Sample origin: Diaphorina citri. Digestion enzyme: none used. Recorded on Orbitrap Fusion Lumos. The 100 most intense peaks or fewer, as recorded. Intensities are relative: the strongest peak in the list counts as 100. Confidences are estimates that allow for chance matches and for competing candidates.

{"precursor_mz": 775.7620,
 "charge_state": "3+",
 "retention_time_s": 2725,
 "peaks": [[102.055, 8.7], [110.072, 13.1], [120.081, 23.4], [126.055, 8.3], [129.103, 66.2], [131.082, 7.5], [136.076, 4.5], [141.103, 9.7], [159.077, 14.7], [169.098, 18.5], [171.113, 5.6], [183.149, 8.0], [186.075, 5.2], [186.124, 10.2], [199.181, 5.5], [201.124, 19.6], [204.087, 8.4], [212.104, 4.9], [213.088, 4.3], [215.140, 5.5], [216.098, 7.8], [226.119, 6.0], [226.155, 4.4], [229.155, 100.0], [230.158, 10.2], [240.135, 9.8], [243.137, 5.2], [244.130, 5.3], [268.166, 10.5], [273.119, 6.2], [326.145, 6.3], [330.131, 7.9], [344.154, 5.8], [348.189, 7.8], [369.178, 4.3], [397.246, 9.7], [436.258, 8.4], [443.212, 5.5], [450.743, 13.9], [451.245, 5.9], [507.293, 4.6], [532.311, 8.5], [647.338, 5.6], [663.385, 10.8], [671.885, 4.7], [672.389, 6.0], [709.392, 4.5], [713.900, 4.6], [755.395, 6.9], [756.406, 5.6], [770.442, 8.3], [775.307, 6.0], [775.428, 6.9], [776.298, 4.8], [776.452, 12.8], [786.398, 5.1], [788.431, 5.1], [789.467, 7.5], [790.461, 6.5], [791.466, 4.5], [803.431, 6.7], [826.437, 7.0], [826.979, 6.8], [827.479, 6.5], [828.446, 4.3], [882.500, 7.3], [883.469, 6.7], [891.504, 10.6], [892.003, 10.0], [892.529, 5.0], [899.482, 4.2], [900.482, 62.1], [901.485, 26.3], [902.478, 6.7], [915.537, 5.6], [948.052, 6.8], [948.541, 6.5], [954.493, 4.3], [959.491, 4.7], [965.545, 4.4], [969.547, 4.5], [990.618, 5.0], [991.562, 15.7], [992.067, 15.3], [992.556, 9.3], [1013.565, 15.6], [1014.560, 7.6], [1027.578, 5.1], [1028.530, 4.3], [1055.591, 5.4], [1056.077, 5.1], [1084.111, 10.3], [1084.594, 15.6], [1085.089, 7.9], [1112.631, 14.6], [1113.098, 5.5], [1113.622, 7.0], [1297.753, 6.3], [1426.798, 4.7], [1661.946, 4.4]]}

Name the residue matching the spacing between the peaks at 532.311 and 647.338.
Measured gap 115.027 versus residue mass 115.027: a match to aspartate (D).

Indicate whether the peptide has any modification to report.
Negative.

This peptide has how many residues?
24 residues in total.

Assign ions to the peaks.
131.08	y2(2+) +NK
348.19	y3 +S
532.31	y5 +AL
647.34	y6 +D
803.43	y8 +GV
900.48	y9 +P
450.74	y9(2+)
1013.57	y10 +L
507.29	y10(2+)
1112.63	y11 +V
1297.75	y13 +GK
1426.80	y14 +E
713.90	y14(2+)
770.44	y15(2+) +L
826.98	y16(2+) +L
891.50	y17(2+) +E
948.05	y18(2+) +L
991.56	y19(2+) +S
1055.59	y21(2+) +GA
1084.11	y22(2+) +G
159.08	b2 +TG
216.10	b3 +G
273.12	b4 +G
344.15	b5 +A
786.40	b9
899.48	b10 +L
1028.53	b11 +E
129.10	y1-H2O
244.13	y2-NH3
882.50	y17-H2O(2+)
326.15	b5-H2O
268.17	internal-LPG
369.18	internal-PGVD
102.06	imm E
451.25	y9(2+) iso1
827.48	y16(2+) iso1
892.00	y17(2+) iso1
901.49	y9 iso1
992.07	y19(2+) iso1
1014.56	y10 iso1

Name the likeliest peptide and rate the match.
TGGGASLELLEGKVLPGVDALSNK
Confidence: firm

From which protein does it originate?
Phosphoglycerate kinase (LOC103510946, A0A1S3D5F9), residues 392 to 415.